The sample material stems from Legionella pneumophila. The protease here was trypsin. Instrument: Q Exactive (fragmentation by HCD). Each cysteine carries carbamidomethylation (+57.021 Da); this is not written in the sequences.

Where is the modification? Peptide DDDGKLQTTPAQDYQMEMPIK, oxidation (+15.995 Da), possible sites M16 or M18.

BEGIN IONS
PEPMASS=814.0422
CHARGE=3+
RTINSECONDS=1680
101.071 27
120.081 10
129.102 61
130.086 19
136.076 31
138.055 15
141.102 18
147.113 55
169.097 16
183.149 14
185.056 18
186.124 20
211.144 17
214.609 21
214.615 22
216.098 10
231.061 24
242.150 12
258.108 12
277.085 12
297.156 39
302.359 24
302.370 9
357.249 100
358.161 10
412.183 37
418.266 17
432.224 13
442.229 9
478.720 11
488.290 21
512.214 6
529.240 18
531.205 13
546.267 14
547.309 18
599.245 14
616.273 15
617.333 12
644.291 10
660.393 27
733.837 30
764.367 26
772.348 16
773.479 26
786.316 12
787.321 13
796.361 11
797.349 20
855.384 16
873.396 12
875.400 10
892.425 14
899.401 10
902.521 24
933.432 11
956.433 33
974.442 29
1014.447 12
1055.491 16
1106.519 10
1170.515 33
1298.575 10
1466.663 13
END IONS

M16 fits y4 at 488.290 and y5 at 617.333; the alternative, M18, fails to. It is on M16, making the peptide DDDGKLQTTPAQDYQM(+15.99)EMPIK.

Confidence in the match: 0.99
Annotated peaks:
y3: 357.249
y1-H2O: 129.102
y1: 147.113
internal PAQ: 297.156
internal PAQD: 412.183
y9: 1170.515
b9-H2O: 956.433
immonium Y: 136.076
y12²⁺: 733.837
b9: 974.442
immonium Q: 101.071
y6: 764.367
b2: 231.061
y4: 488.290
internal GK: 186.124
y1-NH3: 130.086
internal PA-CO: 141.102
internal PI: 211.144
internal PA: 169.097
b8-H2O: 855.384
y8: 1055.491
b7: 772.348
y7: 892.425
internal PI-CO: 183.149
y12: 1466.663
b5: 531.205
internal M(+15.99)E: 277.085
y5: 617.333
internal LQ: 242.150
b8: 873.396
b9-H2O²⁺: 478.720
y9-CH4SO: 1106.519
y10: 1298.575
y7-NH3: 875.400
b6: 644.291